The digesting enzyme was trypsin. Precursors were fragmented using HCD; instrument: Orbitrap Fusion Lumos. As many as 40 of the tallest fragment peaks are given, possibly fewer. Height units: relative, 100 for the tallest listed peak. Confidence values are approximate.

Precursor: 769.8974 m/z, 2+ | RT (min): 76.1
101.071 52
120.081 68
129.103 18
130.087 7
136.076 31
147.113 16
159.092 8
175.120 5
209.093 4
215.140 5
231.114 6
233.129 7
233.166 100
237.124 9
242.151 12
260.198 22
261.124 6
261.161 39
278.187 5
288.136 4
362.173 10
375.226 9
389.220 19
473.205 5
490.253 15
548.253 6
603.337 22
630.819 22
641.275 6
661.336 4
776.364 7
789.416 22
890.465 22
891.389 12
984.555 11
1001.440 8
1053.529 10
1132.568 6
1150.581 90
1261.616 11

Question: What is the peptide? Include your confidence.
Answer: FLQPYTWLDDLK, near certain, 99%

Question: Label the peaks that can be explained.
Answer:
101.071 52 imm. Q
120.081 68 imm. F
129.103 18 y1-H2O
130.087 7 y1-NH3
136.076 31 imm. Y
147.113 16 y1
159.092 8 imm. W
175.120 5 n/a
209.093 4 n/a
215.140 5 n/a
231.114 6 n/a
233.129 7 int PY-CO
233.166 100 a2
237.124 9 n/a
242.151 12 int LQ
260.198 22 y2
261.124 6 int PY
261.161 39 b2
278.187 5 n/a
288.136 4 int TW
362.173 10 int PYT
375.226 9 y3
389.220 19 b3
473.205 5 n/a
490.253 15 y4
548.253 6 int PYTW
603.337 22 y5
630.819 22 y10-H2O++
641.275 6 n/a
661.336 4 int PYTWL
776.364 7 int PYTWLD
789.416 22 y6
890.465 22 y7
891.389 12 n/a
984.555 11 n/a
1001.440 8 n/a
1053.529 10 y8
1132.568 6 y9-H2O
1150.581 90 y9
1261.616 11 y10-NH3

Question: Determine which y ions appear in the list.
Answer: y1, y2, y3, y4, y5, y6, y7, y8 and y9.

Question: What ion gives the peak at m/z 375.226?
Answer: The ion y3 accounts for m/z 375.226: the last 3 residues (DLK), charge 1+.